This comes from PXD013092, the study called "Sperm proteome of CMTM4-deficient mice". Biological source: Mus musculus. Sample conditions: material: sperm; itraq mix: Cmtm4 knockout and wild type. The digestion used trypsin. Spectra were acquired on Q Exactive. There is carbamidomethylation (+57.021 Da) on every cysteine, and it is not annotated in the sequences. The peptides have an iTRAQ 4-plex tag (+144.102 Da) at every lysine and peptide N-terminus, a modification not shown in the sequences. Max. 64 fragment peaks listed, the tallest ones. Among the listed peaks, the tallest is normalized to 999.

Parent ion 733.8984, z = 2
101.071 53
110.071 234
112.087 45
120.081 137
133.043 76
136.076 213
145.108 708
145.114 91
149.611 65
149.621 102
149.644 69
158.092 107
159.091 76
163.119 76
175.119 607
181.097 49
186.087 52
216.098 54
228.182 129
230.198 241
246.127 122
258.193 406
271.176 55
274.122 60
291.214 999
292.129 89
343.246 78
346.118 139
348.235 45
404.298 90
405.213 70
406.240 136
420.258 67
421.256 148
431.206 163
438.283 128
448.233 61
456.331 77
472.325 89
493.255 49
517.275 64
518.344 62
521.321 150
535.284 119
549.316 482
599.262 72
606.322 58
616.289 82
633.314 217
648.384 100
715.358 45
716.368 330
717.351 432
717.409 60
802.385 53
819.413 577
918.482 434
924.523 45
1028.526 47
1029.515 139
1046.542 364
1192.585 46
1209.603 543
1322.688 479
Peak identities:
175.12,y1+ +R
448.23,y3+ +CL
633.31,y5+ +GQ
819.41,y7+ +SV
918.48,y8+ +V
1046.54,y9+ +Q
1209.60,y10+ +Y
258.19,b1+ +L
421.26,b2+ +Y
549.32,b3+ +Q
648.38,b4+ +V
158.09,y1-NH3+
271.18,y2-NH3+
431.21,y3-NH3+
616.29,y5-NH3+
715.36,y6-NH3+
802.39,y7-NH3+
1028.53,y9-H2O+
1029.52,y9-NH3+
1192.59,y10-NH3+
717.41,b5-H2O+
230.20,a1+
521.32,a3+
186.09,internal GQ
246.13,internal CL-CO
274.12,internal CL
292.13,internal YQ
346.12,internal GQC
101.07,Q immonium
112.09,R-NH3 immonium
133.04,C(cam) immonium
136.08,Y immonium
145.11,cleaved tag
Hits:
- LYQVSVGQCLR: 99%
Molecular formula: C61[13C]3H107N18[15N]O18S
Theoretical neutral mass: 1465.7833 Da
Mass error: -0.7 ppm
Intensity explained: 59%
Cleavages seen: 7 of 10
Protein's organism: Mus musculus